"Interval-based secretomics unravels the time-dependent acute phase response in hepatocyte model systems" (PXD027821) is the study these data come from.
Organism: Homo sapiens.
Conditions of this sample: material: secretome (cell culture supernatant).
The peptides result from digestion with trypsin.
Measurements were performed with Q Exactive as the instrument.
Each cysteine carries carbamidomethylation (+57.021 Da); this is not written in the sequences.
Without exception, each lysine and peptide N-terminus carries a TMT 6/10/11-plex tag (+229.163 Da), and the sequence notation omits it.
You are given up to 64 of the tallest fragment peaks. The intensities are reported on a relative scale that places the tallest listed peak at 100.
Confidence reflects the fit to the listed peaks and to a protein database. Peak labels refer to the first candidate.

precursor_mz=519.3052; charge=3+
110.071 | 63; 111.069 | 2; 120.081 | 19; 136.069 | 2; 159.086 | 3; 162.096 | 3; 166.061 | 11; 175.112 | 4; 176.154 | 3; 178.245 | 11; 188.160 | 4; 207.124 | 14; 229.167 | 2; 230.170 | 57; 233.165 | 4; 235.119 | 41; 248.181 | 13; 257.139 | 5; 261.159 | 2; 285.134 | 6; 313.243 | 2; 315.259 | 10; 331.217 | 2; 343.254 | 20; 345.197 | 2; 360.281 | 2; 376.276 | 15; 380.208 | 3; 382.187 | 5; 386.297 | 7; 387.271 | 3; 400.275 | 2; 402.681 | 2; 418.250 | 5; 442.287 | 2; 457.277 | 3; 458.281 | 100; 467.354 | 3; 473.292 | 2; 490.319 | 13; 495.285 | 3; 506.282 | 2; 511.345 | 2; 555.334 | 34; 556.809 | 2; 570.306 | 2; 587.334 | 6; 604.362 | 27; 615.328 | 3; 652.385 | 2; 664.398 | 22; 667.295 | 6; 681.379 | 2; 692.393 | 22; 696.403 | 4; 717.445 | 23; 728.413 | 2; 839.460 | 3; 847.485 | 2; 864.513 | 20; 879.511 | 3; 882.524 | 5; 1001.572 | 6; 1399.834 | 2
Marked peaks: 376.276 is y1 +K | 490.319 is y2 +N | 604.362 is y3 +N | 717.445 is y4 +L | 864.513 is y5 +F | 1001.572 is y6 +H | 343.254 is b1 +L | 458.281 is b2 +D | 555.334 is b3 +P | 692.393 is b4 +H | 839.460 is b5 +F | 473.292 is y2-NH3 | 587.334 is y3-NH3 | 847.485 is y5-NH3 | 315.259 is a1 | 664.398 is a4 | 207.124 is int PH-CO | 233.165 is int FL-CO | 235.119 is int PH | 257.139 is int HF-CO | 261.159 is int FL | 285.134 is int HF | 382.187 is int PHF | 110.071 is immonium H | 120.081 is immonium F | 230.170 is intact tag
Possible peptides: {"LDPHFLNNK": 0.99}
Elemental formula: C66[13C]8H116N16[15N]2O18
Bond coverage: 8 of 8
Residues the ladder does not order: none